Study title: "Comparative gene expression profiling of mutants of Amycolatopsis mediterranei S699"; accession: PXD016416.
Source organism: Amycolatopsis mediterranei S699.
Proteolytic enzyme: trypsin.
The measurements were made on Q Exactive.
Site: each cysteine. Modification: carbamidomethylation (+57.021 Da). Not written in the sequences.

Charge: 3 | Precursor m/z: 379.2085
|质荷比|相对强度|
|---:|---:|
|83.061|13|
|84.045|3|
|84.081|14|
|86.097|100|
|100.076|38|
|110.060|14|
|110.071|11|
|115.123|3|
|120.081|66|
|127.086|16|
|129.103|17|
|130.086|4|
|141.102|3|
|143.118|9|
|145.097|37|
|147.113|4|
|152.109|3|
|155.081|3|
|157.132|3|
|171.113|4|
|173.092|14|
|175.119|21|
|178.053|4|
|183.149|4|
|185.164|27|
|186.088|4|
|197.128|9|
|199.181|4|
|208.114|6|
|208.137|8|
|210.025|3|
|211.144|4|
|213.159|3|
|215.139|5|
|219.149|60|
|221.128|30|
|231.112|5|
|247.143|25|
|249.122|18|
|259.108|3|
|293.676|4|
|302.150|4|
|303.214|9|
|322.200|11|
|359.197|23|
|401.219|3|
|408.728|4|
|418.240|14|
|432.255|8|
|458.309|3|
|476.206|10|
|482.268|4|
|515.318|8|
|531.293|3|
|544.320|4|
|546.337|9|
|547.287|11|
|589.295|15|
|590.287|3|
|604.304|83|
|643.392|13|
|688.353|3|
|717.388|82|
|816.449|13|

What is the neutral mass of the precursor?
Computed: 1134.604 Da. Method: (m/z − 1.00728) × 3.

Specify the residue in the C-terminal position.
Lysine, written K.

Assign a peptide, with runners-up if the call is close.
ATFVIGEDRK
Assignment confidence: very high
Other candidates: none close

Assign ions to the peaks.
immonium L/I 86.097
y5 604.304
y6 717.388
immonium F 120.081
internal-FV-CO 219.149
a2 145.097
internal-TF-CO 221.128
internal-VI-CO 185.164
internal-FV 247.143
y6 2+ 359.197
internal-TF 249.122
y1-H2O 129.103
b2 173.092
y3 418.240
immonium K-NH3 84.081
y7 816.449
y4 547.287
internal-IG-CO 143.118
y2 303.214
internal-TF-H2O 231.112
y7 2+ 408.728
y1-NH3 130.086
b3-H2O 302.150
y8 2+ 482.268
internal-IG 171.113
y1 147.113
immonium E-H2O 84.045
b2-H2O 155.081
internal-VI 213.159
y2 2+ 152.109
b4-H2O 401.219